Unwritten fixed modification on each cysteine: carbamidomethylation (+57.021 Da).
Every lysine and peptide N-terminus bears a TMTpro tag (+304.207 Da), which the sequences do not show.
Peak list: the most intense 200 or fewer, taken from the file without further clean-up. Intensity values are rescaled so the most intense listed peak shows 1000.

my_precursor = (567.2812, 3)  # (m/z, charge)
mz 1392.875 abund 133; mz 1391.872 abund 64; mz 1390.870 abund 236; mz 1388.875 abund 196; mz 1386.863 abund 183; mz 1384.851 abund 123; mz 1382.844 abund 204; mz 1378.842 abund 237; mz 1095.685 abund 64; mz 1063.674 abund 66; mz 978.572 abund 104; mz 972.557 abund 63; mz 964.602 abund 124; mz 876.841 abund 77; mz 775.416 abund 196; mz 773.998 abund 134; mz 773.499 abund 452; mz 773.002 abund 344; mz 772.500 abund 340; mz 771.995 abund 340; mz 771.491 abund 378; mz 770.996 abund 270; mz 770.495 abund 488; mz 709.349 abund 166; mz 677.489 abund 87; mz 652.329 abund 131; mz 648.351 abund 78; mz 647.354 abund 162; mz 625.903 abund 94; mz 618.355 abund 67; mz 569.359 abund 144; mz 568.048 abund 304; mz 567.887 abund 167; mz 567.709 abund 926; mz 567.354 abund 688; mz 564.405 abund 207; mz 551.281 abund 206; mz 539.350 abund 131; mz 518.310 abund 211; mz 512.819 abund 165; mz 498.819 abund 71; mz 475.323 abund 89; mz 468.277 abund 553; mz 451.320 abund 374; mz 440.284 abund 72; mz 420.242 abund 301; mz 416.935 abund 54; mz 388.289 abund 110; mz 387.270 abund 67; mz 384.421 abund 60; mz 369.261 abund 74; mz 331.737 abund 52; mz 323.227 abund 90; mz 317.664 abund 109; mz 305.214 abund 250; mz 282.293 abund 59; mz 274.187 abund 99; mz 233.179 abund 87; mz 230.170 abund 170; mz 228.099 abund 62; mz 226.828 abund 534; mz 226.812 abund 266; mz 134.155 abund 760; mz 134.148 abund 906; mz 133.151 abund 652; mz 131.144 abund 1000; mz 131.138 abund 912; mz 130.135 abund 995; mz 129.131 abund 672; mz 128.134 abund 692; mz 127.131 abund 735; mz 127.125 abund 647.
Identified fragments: 274.187 is y2 +VR; 387.270 is y3 +I; 518.310 is y4 +M; 647.354 is y5 +E; 775.416 is y6 +Q; 420.242 is b1 +D; 551.281 is b2 +M; 652.329 is b3 +T; 709.349 is b4 +G; 369.261 is y3-H2O; 305.214 is cleaved tag; 127.125 is tag reporter; 127.131 is tag reporter; 128.134 is tag reporter; 129.131 is tag reporter; 130.135 is tag reporter; 131.138 is tag reporter; 131.144 is tag reporter; 133.151 is tag reporter; 134.148 is tag reporter; 134.155 is tag reporter
Putative IDs:
* DMTGSEQEMIVR, 0.99
Modified residues: only the fixed ones; Molecular formula: C63[13C]7H119N17[15N]2O25S2; Intensity explained: 48%; Bond coverage: 9 of 11; Species: Bdellovibrio bacteriovorus; Order taken from the database: S5-E6, V11-R12

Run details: Sample origin: Bdellovibrio bacteriovorus HD100. Sample conditions: strain: HD100 and K-12 MG1655; material: cell pellet; genotype: wild type; medium: Ca/HEPES buffer. Cleavage enzyme: trypsin. These spectra were measured on Orbitrap Fusion Lumos.